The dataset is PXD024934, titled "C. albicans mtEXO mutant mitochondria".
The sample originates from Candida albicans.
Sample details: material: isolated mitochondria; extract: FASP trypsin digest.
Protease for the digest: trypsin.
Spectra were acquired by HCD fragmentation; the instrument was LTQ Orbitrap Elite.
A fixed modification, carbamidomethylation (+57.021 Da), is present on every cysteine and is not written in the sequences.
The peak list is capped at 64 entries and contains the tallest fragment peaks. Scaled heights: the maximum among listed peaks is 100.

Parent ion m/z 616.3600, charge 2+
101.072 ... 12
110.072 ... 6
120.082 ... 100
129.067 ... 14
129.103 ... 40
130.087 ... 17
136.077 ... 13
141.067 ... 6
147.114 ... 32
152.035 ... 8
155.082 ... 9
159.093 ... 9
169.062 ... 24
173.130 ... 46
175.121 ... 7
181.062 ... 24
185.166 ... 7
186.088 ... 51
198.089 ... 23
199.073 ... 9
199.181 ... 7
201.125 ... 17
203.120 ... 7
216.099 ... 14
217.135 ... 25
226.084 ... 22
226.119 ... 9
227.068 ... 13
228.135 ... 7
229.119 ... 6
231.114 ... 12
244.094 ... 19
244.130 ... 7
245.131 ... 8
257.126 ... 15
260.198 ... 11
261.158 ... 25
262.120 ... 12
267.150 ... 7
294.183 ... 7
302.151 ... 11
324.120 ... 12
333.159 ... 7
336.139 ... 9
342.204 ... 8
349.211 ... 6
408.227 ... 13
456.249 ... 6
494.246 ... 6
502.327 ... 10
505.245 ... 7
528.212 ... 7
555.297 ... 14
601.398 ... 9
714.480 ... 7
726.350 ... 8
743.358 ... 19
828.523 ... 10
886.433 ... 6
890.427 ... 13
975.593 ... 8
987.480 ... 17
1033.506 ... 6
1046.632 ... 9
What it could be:
- GQAFNIVEILK	high
PTMs: none
Formula: C57H94N14O16
Precursor error: +6.7 ppm
Share of listed intensity explained: 40%
Protein's organism: Candida albicans
Precursor neutral mass: 1230.705 Da
Order not shown by the fragments: G1-Q2, E8-I9
Annotation:
147.114	y1
260.198	y2
502.327	y4
601.398	y5
714.480	y6
828.523	y7
975.593	y8
1046.632	y9
186.088	b2
257.126	b3
129.103	y1-H2O
130.087	y1-NH3
169.062	b2-NH3
333.159	AFN internal
342.204	IVE internal
456.249	NIVE internal
101.072	immonium Q
120.082	immonium F
Probably mixed in: QDPFGMFFNK (2+, m/z 615.79): b2 244.094, y2 261.158, y3 408.227, y4 555.297, y6 743.358, y7 890.427, y8 987.480